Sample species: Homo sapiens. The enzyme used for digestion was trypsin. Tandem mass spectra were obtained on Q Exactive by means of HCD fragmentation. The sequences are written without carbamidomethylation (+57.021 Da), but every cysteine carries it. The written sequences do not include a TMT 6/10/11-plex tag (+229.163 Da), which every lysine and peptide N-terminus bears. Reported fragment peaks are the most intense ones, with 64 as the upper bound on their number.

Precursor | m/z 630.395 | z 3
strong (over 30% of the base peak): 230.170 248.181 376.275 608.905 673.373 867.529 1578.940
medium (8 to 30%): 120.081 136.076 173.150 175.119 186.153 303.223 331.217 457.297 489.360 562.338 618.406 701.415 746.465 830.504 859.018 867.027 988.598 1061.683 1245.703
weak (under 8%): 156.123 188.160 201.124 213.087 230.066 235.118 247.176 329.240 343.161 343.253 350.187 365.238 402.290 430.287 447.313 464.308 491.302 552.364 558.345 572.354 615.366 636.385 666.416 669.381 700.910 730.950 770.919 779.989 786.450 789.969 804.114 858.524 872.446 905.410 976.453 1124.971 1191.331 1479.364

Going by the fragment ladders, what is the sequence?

Neutral mass 1888.163 Da (precursor m/z 630.395, 3+).

From the C-terminus, the y series, with water plus one proton (19.018) as its origin:
y1 376.275: +357.257 = K(+229.16)
y2 489.360: +113.085 = L/I
y3 618.406: +129.046 = E
y4 746.465: +128.059 = Q
From the final y ion to the whole peptide (MH+): 1142.71 = an unassigned stretch

b ladder from the N-terminus, baseline proton = 1.007:
b1 331.217: +330.210 = T with the terminal +229.16
b2 430.287: +99.070 = V
b3 558.345: +128.058 = Q
b4 673.373: +115.028 = D
b5 786.450: +113.077 = L/I

Across the two ladders, b 786.450 to the complement of y 746.465: 357.26 = K(+229.16)

The peptide matched here is TVQDLKQEIK; its mass is calculated as 1888.160 Da. The mass differences alone cannot distinguish L from I.

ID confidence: 99%
Ion assignments: 230.170 -> intact tag, 303.223 -> a1, 331.217 -> b1, 343.161 -> VQD internal, 376.275 -> y1, 402.290 -> a2, 430.287 -> b2, 489.360 -> y2, 552.364 -> y5(2+), 558.345 -> b3, 572.354 -> b6(2+), 608.905 -> y6(2+), 615.366 -> KQE internal, 618.406 -> y3, 636.385 -> b7(2+), 666.416 -> y7(2+), 673.373 -> b4, 700.910 -> b8(2+), 746.465 -> y4, 779.989 -> y9(2+), 786.450 -> b5